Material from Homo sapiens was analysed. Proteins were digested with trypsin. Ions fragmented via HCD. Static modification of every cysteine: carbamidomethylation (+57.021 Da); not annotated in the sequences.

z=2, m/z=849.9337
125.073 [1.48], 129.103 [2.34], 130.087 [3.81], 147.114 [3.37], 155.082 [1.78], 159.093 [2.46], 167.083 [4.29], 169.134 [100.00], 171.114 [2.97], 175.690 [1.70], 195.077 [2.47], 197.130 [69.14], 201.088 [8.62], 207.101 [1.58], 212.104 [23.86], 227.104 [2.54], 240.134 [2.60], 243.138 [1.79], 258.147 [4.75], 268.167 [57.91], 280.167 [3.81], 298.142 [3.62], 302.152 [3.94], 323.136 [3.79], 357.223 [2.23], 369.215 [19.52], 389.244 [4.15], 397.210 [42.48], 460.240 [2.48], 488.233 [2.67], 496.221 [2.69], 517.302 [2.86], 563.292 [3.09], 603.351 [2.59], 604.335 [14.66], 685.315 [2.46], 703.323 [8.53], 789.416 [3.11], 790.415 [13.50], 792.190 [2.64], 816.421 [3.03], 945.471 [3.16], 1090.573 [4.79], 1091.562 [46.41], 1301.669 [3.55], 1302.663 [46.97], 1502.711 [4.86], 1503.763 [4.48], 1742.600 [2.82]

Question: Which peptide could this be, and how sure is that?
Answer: PVAEPNPGFWSQLQ(deam)K
Est. probability: 0.95
Other candidates: nothing close

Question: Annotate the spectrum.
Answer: 129.10: y1-H2O | 130.09: y1-NH3 | 147.11: y1 | 155.08: int. PG | 159.09: Imm-W | 169.13: a2 | 171.11: int. VA | 197.13: b2 | 201.09: int. AE | 212.10: int. PN | 227.10: int. EP | 243.14: int. LQ(deam) | 258.15: y2-H2O | 268.17: b3 | 298.14: int. AEP | 302.15: int. PGF | 369.22: a4 | 389.24: y3 | 397.21: b4 | 460.24: y7-H2O²⁺ | 488.23: int. PGFW | 517.30: y4 | 604.34: y5 | 703.32: int. PGFWSQ | 790.42: y6 | 1091.56: y9 | 1302.66: y11

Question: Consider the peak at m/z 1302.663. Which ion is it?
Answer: The peak at m/z 1302.663 is assigned to y11, which represents the last 11 residues (PNPGFWSQLQK), charge 1+.

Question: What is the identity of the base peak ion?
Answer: The peak at m/z 169.134 is assigned to a2, which represents the first 2 residues (PV), charge 1+, minus CO.

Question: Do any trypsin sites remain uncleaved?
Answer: There are none.

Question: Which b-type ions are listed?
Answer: b2, b3 and b4.